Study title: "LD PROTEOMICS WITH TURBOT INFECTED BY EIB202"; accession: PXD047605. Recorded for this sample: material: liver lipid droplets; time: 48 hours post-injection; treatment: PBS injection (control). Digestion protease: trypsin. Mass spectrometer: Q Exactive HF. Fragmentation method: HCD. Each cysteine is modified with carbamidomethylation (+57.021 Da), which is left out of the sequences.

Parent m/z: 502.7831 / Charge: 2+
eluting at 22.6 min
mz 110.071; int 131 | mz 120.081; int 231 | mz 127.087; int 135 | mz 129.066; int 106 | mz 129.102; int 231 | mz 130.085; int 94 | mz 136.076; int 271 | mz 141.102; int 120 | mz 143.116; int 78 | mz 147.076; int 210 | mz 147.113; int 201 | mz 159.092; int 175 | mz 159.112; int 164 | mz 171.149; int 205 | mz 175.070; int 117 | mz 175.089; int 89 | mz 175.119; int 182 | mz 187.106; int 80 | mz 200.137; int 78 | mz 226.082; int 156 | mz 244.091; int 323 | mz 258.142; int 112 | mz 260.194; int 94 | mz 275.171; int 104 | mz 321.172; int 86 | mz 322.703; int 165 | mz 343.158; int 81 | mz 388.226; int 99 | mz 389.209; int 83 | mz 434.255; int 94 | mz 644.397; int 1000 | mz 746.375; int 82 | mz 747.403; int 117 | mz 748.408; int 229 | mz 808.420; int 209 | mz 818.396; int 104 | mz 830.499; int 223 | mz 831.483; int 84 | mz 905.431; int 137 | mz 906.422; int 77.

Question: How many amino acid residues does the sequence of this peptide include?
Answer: 10 residues long.

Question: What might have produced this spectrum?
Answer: SSSVPILSSK 99%

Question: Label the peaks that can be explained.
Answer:
y1-H2O 129.102
y1-NH3 130.085
a2 147.076
y1 147.113
b2 175.070
b3-H2O 244.091
y3 321.172
y6^2 322.703
b4-H2O 343.158
y4 434.255
y6 644.397
y8 830.499

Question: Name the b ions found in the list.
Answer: b2.